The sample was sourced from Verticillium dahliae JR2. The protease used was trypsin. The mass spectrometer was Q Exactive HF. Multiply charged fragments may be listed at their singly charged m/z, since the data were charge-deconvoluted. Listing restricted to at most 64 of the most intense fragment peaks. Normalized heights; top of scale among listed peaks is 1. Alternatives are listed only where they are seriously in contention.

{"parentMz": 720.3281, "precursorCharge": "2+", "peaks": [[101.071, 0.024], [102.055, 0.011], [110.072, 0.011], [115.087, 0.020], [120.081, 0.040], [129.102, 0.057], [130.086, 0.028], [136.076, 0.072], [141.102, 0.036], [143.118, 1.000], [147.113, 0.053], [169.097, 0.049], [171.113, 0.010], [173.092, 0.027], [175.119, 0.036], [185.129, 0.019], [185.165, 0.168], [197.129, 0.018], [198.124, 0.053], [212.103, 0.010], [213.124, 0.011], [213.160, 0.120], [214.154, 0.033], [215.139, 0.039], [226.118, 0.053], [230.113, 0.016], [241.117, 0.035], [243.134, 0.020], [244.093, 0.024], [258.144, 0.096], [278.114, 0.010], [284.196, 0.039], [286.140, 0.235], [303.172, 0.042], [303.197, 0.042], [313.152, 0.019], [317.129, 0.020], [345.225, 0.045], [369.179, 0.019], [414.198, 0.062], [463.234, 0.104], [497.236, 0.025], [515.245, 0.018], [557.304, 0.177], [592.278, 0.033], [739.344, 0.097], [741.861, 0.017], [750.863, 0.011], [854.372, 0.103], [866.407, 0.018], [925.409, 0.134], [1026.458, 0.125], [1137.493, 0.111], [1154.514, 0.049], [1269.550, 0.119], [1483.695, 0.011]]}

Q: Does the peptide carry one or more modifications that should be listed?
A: Yes, the peptide is modified: carbamidomethylation on the N-terminus and carbamidomethylation on C9.

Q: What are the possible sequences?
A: (+57.02)-IDQTADFEC(+57.02)GVK
Confidence in the match: 85%
Not ruled out: n/a

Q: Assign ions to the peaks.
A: a1 143.118; b2 286.140; y8 925.409; y9 1026.458; y11 1269.550; y10-NH3 1137.493; y4 463.234; y7 854.372; y6 739.344; a2 258.144; b3 414.198; y1-H2O 129.102; y1 147.113; y10 1154.514; immonium F 120.081; y5 592.278; y1-NH3 130.086; internal-TA 173.092; b4-H2O 497.236; internal-DQ 244.093; immonium Q 101.071; internal-C(+57.02)GV 317.129; b4 515.245; internal-QT 230.113; immonium E 102.055; internal-QT-H2O 212.103; b1 171.113

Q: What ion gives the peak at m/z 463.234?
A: What appears at m/z 463.234 is y4, namely the last 4 residues (CGVK), charge 1+.

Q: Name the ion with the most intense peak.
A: mz=143.118; ion=a1; description=the first residue (I), charge 1+, minus CO

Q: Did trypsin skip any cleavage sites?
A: Zero.

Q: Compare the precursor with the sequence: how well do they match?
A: The calculated value is m/z 720.3272, and the resulting error is +1.3 ppm.